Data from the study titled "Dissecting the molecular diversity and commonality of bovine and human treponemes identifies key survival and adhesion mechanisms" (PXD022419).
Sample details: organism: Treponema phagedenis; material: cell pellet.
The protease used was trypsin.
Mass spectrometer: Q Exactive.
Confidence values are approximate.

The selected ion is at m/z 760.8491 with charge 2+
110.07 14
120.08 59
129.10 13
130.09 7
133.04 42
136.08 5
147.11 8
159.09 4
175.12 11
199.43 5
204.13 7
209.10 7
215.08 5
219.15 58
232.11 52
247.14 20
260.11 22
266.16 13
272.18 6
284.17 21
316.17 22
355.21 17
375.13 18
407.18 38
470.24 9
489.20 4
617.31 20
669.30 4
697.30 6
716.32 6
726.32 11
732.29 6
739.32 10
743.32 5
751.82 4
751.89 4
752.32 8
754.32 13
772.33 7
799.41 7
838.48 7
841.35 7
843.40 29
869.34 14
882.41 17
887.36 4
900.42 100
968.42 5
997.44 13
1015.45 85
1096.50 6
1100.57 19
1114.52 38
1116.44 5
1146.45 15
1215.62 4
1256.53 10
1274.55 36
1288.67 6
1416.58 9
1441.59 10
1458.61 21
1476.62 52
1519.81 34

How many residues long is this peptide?
It has 13 residues.

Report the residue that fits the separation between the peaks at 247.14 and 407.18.
A residue mass of 160.03, that of cysteine (C) with carbamidomethylation, matches the observed gap of 160.04.

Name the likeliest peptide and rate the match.
* FVC[Carbamidomethyl]VDGPEFDAHK	0.99

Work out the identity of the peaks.
147.11 y1
284.17 y2
355.21 y3
470.24 y4
617.31 y5
843.40 y7
900.42 y8
1015.45 y9
1114.52 y10
1274.55 y11
247.14 b2
407.18 b3
129.10 y1-H2O
130.09 y1-NH3
266.16 y2-H2O
882.41 y8-H2O
997.44 y9-H2O
1096.50 y10-H2O
1256.53 y11-H2O
219.15 a2
209.10 internal AH
232.11 internal VC[Carbamidomethyl]-CO
260.11 internal VC[Carbamidomethyl]
375.13 internal C[Carbamidomethyl]VD
697.30 internal PEFDAH
110.07 immonium H
120.08 immonium F
133.04 immonium C(cam)

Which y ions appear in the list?
y1, y2, y3, y4, y5, y7, y8, y9, y10 and y11.